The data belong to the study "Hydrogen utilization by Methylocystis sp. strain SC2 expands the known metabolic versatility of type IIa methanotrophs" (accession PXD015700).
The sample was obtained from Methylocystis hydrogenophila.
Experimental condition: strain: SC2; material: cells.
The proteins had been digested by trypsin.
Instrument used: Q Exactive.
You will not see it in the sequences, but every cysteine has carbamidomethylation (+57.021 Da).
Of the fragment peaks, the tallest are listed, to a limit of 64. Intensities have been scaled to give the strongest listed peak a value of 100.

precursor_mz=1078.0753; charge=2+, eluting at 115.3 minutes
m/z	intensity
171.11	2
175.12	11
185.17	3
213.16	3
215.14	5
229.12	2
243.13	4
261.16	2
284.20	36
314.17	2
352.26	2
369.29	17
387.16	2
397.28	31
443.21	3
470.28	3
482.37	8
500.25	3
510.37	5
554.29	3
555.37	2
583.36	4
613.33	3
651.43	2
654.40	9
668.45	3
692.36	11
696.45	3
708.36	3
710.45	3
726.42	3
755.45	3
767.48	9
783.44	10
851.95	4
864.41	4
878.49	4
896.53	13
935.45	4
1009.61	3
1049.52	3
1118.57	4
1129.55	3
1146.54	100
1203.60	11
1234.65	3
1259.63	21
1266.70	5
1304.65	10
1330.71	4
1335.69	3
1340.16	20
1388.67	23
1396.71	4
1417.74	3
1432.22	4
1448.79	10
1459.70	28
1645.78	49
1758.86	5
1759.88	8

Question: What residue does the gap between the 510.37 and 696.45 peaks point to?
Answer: Gap 186.08: tryptophan (W), residue mass 186.08.

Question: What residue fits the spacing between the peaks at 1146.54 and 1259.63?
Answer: A difference of 113.09 is observed; it matches leucine or isoleucine (L/I), residue mass 113.08.

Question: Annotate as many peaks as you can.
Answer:
171.11  b2
175.12  y1
215.14  int. EL-CO
243.13  int. EL
284.20  b3
314.17  int. AEL
369.29  a4
387.16  int. WAE
397.28  b4
482.37  a5
500.25  int. IWAE
510.37  b5
668.45  a6
692.36  y6
696.45  b6
767.48  b7
864.41  y8
896.53  b8
935.45  y9
1009.61  b9
1146.54  y11
1259.63  y12
1388.67  y13
1459.70  y14
1645.78  y15
1758.86  y16
1759.88  y16 M+1

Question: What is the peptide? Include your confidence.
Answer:
1. LGLLIWAELPNAGDSTELSR (99%)

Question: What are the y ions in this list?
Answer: y1, y6, y8, y9, y11, y12, y13, y14, y15 and y16.

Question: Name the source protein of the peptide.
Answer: Glycoside hydrolase family 2 (F7D13_12780, A0ABX6ELP5, Methylocystis rosea), residues 333 to 352; number of other genes with the same peptide: 1.

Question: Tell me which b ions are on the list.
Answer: b2, b3, b4, b5, b6, b7, b8 and b9.